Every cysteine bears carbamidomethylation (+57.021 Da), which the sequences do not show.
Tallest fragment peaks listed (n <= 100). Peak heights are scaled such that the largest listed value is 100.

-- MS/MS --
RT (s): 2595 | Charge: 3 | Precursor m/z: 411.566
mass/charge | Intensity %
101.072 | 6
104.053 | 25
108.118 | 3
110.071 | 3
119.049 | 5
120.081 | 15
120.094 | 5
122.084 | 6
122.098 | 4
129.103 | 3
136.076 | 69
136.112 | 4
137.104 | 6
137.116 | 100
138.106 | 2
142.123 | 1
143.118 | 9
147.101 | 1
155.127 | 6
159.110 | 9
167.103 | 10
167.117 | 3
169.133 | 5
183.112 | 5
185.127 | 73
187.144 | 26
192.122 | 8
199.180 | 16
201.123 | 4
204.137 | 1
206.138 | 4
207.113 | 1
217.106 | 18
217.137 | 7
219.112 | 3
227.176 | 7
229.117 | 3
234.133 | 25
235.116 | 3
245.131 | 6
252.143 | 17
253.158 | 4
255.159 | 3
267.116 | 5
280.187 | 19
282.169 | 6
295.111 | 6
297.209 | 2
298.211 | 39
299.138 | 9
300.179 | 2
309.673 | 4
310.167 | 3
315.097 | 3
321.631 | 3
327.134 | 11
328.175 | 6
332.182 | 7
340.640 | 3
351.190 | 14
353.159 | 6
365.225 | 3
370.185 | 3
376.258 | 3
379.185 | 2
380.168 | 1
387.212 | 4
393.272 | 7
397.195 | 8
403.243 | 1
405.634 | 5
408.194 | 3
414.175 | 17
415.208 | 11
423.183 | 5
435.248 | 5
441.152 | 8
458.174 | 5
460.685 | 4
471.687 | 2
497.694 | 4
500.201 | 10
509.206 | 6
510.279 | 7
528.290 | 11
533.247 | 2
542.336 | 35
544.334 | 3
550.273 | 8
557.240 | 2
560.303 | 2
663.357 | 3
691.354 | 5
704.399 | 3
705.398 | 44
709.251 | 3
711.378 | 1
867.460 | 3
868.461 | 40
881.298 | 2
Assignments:
104.053  immonium M
136.076  immonium Y
167.117  y1-H2O
185.127  y1
201.123  a2
229.117  b2
298.211  y2
365.225  b3
408.194  internal-YML
415.208  internal-DK[Label:13C(6)15N(2)]Y
458.174  internal-YYM
510.279  b4-H2O
528.290  b4
542.336  y4
560.303  y8++
663.357  a5
691.354  b5
705.398  y5
868.461  y6
Suggested sequence: LDK[Label:13C(6)15N(2)]YYMLIR[Label:13C(6)15N(4)] - 99%
Modifications: a heavy SILAC label on K3 and a heavy SILAC label on R9
Chemical formula: C45[13C]12H91N7[15N]6O14S
Calculated monoisotopic mass: 1231.6754 Da
Backbone bonds with an ion: 7 of 8

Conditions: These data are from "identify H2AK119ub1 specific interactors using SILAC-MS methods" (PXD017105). Material from Homo sapiens was analysed. Recorded for this sample: strain: HEK293T; material: nuclear extract pull-down; extract: mononucleosome pull-down, in-gel digest; bait: H2AK119ub1 mononucleosome and unmodified H2A mononucleosome mixed. Digested with trypsin. Setup: Q Exactive, HCD.